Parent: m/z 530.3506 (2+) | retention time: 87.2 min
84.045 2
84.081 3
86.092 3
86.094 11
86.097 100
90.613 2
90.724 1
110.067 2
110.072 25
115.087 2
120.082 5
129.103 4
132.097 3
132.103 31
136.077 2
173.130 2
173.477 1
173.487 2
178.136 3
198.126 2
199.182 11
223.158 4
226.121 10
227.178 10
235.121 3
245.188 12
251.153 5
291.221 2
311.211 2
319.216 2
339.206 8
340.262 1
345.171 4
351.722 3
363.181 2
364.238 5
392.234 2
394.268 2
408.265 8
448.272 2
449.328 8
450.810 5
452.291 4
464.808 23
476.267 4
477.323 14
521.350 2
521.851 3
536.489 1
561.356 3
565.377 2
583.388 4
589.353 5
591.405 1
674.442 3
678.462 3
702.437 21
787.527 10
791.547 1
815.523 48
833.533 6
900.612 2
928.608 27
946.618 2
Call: ILLHPQLLL, probability 0.75; LLHPQLLLL, probability 0.20
The evidence is split between these peptides.
Precursor neutral mass: 1058.687 Da
What each peak is (first sequence):
- y1, 132.10
- y2, 245.19
- y5, 583.39
- y7, 833.53
- y8, 946.62
- b2, 227.18
- b3, 340.26
- b4, 477.32
- b6, 702.44
- b6(2+), 351.72
- b7, 815.52
- b7(2+), 408.27
- b8, 928.61
- b8(2+), 464.81
- a2, 199.18
- a4, 449.33
- a6, 674.44
- a7, 787.53
- a8, 900.61
- precursor-H2O(2+), 521.35
- internal-PQ-CO, 198.13
- internal-LH-CO, 223.16
- internal-PQ, 226.12
- internal-HP, 235.12
- internal-LH, 251.15
- internal-PQL, 339.21
- internal-HPQ, 363.18
- internal-LLH, 364.24
- internal-PQLL, 452.29
- internal-LHPQ, 476.27
- immonium Q-NH3, 84.05
- immonium L/I, 86.10
- immonium H, 110.07
- precursor-H2O(2+) iso1, 521.85

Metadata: The sample is from Homo sapiens. Sample conditions: run type: fraction series; strain: SK-N-MC expressing HLA-A*02:01; material: cells; health: Ewing sarcoma; treatment: interferon gamma; dose: 100 IU/mL; time: 24 h; extract: HLA class I peptides (bb7.2 immunoprecipitation); fraction: 7. Digestion enzyme: none used. Mass spectrometer: Orbitrap Fusion. Fragmentation method: HCD.